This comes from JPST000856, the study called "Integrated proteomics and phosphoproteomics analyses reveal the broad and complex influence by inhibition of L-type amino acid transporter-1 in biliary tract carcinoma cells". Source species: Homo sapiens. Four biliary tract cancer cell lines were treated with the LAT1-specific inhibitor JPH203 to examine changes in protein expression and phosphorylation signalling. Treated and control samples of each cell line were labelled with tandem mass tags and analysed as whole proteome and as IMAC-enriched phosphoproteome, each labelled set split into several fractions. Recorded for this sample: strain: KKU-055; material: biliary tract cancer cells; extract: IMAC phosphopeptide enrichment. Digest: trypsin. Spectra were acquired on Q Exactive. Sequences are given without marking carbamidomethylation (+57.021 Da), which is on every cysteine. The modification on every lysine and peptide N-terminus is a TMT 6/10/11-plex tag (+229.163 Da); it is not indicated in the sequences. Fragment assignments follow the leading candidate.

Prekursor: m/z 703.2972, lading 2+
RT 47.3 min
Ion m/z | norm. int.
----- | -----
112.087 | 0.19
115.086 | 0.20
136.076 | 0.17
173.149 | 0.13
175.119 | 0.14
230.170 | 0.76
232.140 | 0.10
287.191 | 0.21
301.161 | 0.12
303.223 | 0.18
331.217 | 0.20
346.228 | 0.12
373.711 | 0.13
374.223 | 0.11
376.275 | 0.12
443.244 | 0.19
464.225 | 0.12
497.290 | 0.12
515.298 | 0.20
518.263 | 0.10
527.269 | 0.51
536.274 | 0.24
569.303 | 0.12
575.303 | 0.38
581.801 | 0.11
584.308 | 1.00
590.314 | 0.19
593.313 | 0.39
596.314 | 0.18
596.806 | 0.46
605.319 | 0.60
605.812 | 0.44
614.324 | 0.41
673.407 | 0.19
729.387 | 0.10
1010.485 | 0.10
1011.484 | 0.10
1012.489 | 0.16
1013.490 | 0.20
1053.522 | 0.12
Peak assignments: 175.119 y1, 232.140 y2, 287.191 b1, 374.223 b2, 301.161 y3-H3PO4, 464.225 y4-H3PO4, 443.244 b3-H3PO4, 590.314 b4-H3PO4, 373.711 b5-H3PO4 2+, 346.228 a2, 112.087 imm R-NH3, 136.076 imm Y, 230.170 intact tag
Proposed peptides:
* GSS(+79.97)FRYS(+79.97)GR [90%]
Mods: phosphorylation on S3 and phosphorylation on S7
Monoisotopic mass: 1404.5791 Da
Mass error: +0.5 ppm
Residues whose order the peaks leave open: S3-S7